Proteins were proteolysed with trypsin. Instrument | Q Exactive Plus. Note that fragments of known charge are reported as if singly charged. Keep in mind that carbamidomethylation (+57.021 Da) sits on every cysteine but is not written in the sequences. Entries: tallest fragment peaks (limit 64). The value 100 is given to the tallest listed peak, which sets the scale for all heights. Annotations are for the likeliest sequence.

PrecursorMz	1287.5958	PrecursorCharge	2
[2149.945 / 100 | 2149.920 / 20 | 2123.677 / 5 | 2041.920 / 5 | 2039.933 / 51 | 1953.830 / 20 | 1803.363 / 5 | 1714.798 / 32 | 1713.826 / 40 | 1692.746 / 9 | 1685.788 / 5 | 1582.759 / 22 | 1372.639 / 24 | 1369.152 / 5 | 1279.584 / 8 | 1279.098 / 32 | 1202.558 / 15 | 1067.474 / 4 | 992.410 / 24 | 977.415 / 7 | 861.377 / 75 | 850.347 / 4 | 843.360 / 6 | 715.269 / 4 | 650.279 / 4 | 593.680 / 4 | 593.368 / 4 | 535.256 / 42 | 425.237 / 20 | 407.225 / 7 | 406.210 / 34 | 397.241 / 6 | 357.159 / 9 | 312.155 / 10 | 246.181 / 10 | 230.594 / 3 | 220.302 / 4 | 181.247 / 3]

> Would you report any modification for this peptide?
Yes, this peptide has cyclisation to pyroglutamate on the N-terminus.

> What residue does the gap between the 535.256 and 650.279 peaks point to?
Measured gap 115.023 versus residue mass 115.027: a match to aspartate (D).

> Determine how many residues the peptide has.
Residues: 22.

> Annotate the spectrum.
- 246.181: y2 +VK
- 406.210: y3 +C
- 535.256: y4 +E
- 650.279: y5 +D
- 861.377: y7 +PN
- 992.410: y8 +M
- 1202.558: y10 +PI
- 1692.746: y14
- 1953.830: y16 +CT
- 977.415: y16^2
- 2149.945: y18 +PV
- 312.155: b3 +(-17.03)-QLS
- 425.237: b4 +L
- 1372.639: b12
- 1582.759: b14 +PI
- 1713.826: b15 +M
- 2039.933: b18 +PND
- 843.360: y7-H2O
- 407.225: b4-H2O
- 397.241: a4
- 1279.098: p-NH3^2
- 357.159: int PVC
- 715.269: int PNDECV

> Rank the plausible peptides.
- (-17.03)-QLSLPVCTSCSRPIMPNDECVK	very strong

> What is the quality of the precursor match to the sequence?
We calculate m/z 1287.5946, so the error is +0.9 ppm.

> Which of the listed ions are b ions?
b3, b4, b12, b14, b15 and b18.